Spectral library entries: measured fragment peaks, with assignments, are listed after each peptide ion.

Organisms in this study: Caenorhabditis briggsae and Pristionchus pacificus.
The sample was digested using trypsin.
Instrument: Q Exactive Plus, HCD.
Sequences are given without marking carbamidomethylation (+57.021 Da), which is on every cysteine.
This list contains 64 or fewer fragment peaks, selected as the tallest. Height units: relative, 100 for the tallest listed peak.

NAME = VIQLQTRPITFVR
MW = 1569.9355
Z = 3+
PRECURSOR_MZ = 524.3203
#mass/charge,INTENSITY,ion
120.0811,1,Imm-F
136.0757,1,
175.1192,5,y1+
185.1650,45,a2+
197.1286,2,
213.1599,11,b2+
214.1548,2,internal-IQ-CO
225.1235,2,
242.1501,4,internal-IQ
341.2186,5,b3+
439.6873,1,
444.7737,1,y7++
447.5983,6,
489.1984,1,
491.2945,1,y12+++
495.2987,6,y8++
522.3061,2,y4+
550.8198,1,y9-NH3++
559.3281,12,y9++
615.8699,32,y10++
627.3568,2,
662.3829,1,
670.8942,4,y11-H2O++
671.3876,10,y11-NH3++
679.8992,100,y11++
732.4402,4,y6+
736.4412,17,y12++
//
How sure: 99%

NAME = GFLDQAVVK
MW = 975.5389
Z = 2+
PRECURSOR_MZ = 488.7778
#mass/charge,INTENSITY,ion
70.0659,10,
72.0785,2,
72.0816,100,Imm-V
73.2645,2,
74.0608,2,
84.0451,3,Imm-Q-NH3
84.0815,7,Imm-K-NH3
86.0971,89,Imm-L/I
96.4650,4,
101.0714,3,Imm-Q
102.0556,4,
120.0811,48,Imm-F
129.1026,16,y1-H2O+
130.0655,4,
130.0866,7,y1-NH3+
133.0434,3,
136.0757,9,
143.1181,12,internal-AV-CO
147.1129,17,y1+
157.0972,13,
159.0916,10,
171.1126,2,internal-AV
175.1192,5,
177.1024,99,a2+
183.1132,3,
185.1646,2,
187.1076,2,
200.1396,4,
201.1232,6,internal-LD-CO
205.0973,41,b2+
214.1191,15,
229.1189,4,internal-LD
233.1658,3,
246.1813,18,y2+
277.1196,2,
299.2076,20,
315.1290,7,internal-DQA
318.1816,3,b3+
326.1946,2,
327.2025,3,
345.2493,3,y3+
357.1761,2,internal-LDQ
378.1938,2,
386.7318,6,y7++
414.1989,6,internal-DQAV
416.2869,4,y4+
428.2161,3,internal-LDQA
522.2946,5,
527.2779,6,
544.3478,10,y5+
597.2969,7,
625.8032,4,
633.3718,2,
651.3829,38,
659.3727,40,y6+
674.3157,2,
682.3214,4,
683.3176,14,
750.4061,3,
764.4645,4,
772.4557,43,y7+
821.4891,12,
822.4761,2,
878.5101,29,
//
How sure: 99%

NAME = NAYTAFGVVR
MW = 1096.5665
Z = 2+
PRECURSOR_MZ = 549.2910
#mass/charge,INTENSITY,ion
84.0452,7,
84.0816,8,
86.0971,80,
87.0561,7,a1+
88.0400,15,
98.0971,5,
101.0716,9,
102.0555,5,
104.0535,11,
110.0718,6,
113.0715,6,
120.0811,12,Imm-F
129.1020,11,
130.0867,5,
136.0759,56,Imm-Y
141.0660,12,
143.1179,11,
147.1130,12,
158.0925,54,a2+
159.0924,14,
162.0911,13,
169.1337,7,
170.0603,4,
171.1128,6,
173.0924,11,
175.1195,15,y1+
186.0876,44,b2+
187.1443,100,
197.1286,10,
199.1811,6,
201.0872,14,
215.1391,30,
261.1597,21,
263.1390,6,
265.1182,6,
289.1569,7,
290.1146,6,
349.1507,20,b3+
430.2785,13,y4+
498.2397,7,
535.7827,6,
544.2739,4,
564.2934,11,
577.3472,20,y5+
592.2959,6,
611.3153,6,
612.3392,7,
629.8137,12,
648.3845,30,y6+
658.3212,10,
663.3347,11,
672.4040,5,
680.3391,48,
683.3902,9,
739.3757,5,
749.4315,59,y7+
819.4364,13,
833.4411,7,
871.4443,10,
883.4342,41,
896.4615,4,
910.4096,7,
912.4976,46,y8+
993.5149,11,
//
How sure: 99%

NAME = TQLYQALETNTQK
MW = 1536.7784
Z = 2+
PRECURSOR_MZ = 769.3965
#mass/charge,INTENSITY,ion
114.7203,1,
119.0819,21,
129.1027,2,y1-H2O+
130.0865,2,y1-NH3+
132.8367,1,
132.8470,1,
136.0759,4,Imm-Y
147.1130,4,y1+
186.0875,2,
195.0769,10,
200.1032,1,internal-QA
202.1186,5,a2+
212.1031,4,b2-H2O+
213.0869,3,b2-NH3+
230.1137,100,b2+
242.1504,1,internal-QL
249.1598,3,internal-LY-CO
258.1445,1,y2-NH3+
275.1716,4,y2+
277.1551,3,internal-LY
292.1294,3,internal-YQ
298.1752,2,
325.1874,2,b3-H2O+
326.1717,2,b3-NH3+
343.1557,1,
343.1979,43,b3+
363.1672,2,internal-YQA
376.2195,4,y3+
393.1764,2,
405.2131,5,internal-QLY
476.2518,2,internal-LYQA
478.2657,4,a4+
488.2491,2,b4-H2O+
490.2639,5,y4+
506.2621,5,b4+
587.2848,1,
591.3106,14,y5+
605.2961,1,
634.3192,2,b5+
687.3458,2,b6-H2O+
688.3339,2,b6-NH3+
702.3331,2,
705.3536,4,b6+
709.8667,2,y12-H2O++
710.3611,2,y12-NH3++
720.3535,16,y6+
760.3917,3,prec-H2O++
760.8734,3,
801.4156,1,b7-NH3+
833.4372,19,y7+
886.4538,2,
887.4464,2,y8-NH3+
904.4747,32,y8+
1014.5212,4,y9-H2O+
1015.5036,10,y9-NH3+
1032.5331,26,y9+
1034.5188,1,
1160.5546,2,
1177.5848,2,y10-H2O+
1178.5751,3,y10-NH3+
1195.5970,36,y10+
1291.6528,3,y11-NH3+
1308.6807,26,y11+
1310.6664,3,
//
How sure: 99%

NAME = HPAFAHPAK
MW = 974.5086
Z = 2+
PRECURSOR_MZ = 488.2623
#mass/charge,INTENSITY,ion
68.0469,6,
68.0513,37,
68.0559,14,
68.0589,13,
68.0618,13,
68.0646,6,
70.0659,43,Imm-P
72.0816,14,
74.0609,6,
77.6785,4,
77.8700,5,
84.0451,8,
84.0817,16,Imm-K-NH3
86.0607,7,
86.0972,9,
86.6767,6,
96.4670,14,
101.0716,9,
110.0717,100,Imm-H
112.0870,10,
129.1024,30,y1-H2O+
130.0866,7,y1-NH3+
138.0664,8,
140.7666,5,
141.1021,11,internal-PA-CO
147.1133,20,y1+
169.0978,11,internal-PA
171.1137,6,
173.1295,8,
181.1941,6,
186.0885,6,
235.1199,34,b2+
293.4868,5,
315.2031,32,y3+
331.1649,11,b6++
359.1667,10,
415.2093,8,b8++
418.9966,8,
419.7330,36,y8++
446.7303,7,
447.2268,8,
464.2313,6,
478.7515,7,
479.2591,42,prec-H2O++
480.2502,9,
524.2629,15,b5+
643.3116,14,b6-H2O+
661.3167,11,b6+
712.0956,6,
741.3993,15,y7+
838.4517,29,y8+
//
How sure: 98%